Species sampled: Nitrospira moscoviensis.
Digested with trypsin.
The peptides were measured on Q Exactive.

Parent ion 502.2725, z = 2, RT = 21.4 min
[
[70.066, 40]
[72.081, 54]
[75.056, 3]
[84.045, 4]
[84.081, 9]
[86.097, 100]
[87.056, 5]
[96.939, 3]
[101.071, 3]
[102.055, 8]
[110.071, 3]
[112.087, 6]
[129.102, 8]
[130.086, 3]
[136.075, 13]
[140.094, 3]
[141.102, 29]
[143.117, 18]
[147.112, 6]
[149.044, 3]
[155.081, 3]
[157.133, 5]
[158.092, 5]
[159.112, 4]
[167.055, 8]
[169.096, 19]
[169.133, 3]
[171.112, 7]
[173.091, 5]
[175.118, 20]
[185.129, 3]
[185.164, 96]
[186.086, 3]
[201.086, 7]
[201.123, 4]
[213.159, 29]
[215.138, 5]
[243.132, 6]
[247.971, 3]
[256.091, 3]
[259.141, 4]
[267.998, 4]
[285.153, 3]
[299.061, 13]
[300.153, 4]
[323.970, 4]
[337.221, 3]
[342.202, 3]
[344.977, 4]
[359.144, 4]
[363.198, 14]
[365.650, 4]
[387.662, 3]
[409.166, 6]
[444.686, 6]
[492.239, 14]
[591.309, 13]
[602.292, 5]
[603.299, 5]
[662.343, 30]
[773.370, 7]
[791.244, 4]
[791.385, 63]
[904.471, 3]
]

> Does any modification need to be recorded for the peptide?
No reportable modification.

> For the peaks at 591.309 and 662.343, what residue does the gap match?
Between the peaks lies a gap of 71.034, matching alanine (A), for which the residue mass is 71.037.

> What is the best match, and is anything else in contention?
- VIEAVESTR - near certain

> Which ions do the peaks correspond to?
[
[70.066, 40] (none)
[72.081, 54] (imm(V))
[75.056, 3] (none)
[84.045, 4] (imm(E-H2O))
[84.081, 9] (none)
[86.097, 100] (imm(L/I))
[87.056, 5] (none)
[96.939, 3] (none)
[101.071, 3] (none)
[102.055, 8] (imm(E))
[110.071, 3] (none)
[112.087, 6] (imm(R-NH3))
[129.102, 8] (none)
[130.086, 3] (none)
[136.075, 13] (none)
[140.094, 3] (none)
[141.102, 29] (none)
[143.117, 18] (internal AV-CO)
[147.112, 6] (none)
[149.044, 3] (none)
[155.081, 3] (none)
[157.133, 5] (none)
[158.092, 5] (y1-NH3)
[159.112, 4] (none)
[167.055, 8] (none)
[169.096, 19] (none)
[169.133, 3] (none)
[171.112, 7] (internal AV)
[173.091, 5] (internal EA-CO)
[175.118, 20] (y1)
[185.129, 3] (none)
[185.164, 96] (a2)
[186.086, 3] (none)
[201.086, 7] (internal EA)
[201.123, 4] (none)
[213.159, 29] (b2)
[215.138, 5] (internal IE-CO)
[243.132, 6] (internal IE)
[247.971, 3] (none)
[256.091, 3] (none)
[259.141, 4] (y2-NH3)
[267.998, 4] (none)
[285.153, 3] (none)
[299.061, 13] (none)
[300.153, 4] (internal EAV)
[323.970, 4] (none)
[337.221, 3] (none)
[342.202, 3] (b3)
[344.977, 4] (none)
[359.144, 4] (none)
[363.198, 14] (y3)
[365.650, 4] (none)
[387.662, 3] (none)
[409.166, 6] (none)
[444.686, 6] (none)
[492.239, 14] (y4)
[591.309, 13] (y5)
[602.292, 5] (none)
[603.299, 5] (none)
[662.343, 30] (y6)
[773.370, 7] (y7-H2O)
[791.244, 4] (none)
[791.385, 63] (y7)
[904.471, 3] (y8)
]

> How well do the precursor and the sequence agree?
A theoretical m/z of 502.2746 puts the error at -4.1 ppm.

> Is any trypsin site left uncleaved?
No missed sites.

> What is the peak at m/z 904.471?
The peak at m/z 904.471 belongs to y8, i.e. the last 8 residues (IEAVESTR), charge 1+.

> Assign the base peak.
That's imm(L/I) at m/z 86.097, in other words the immonium ion of leucine or isoleucine.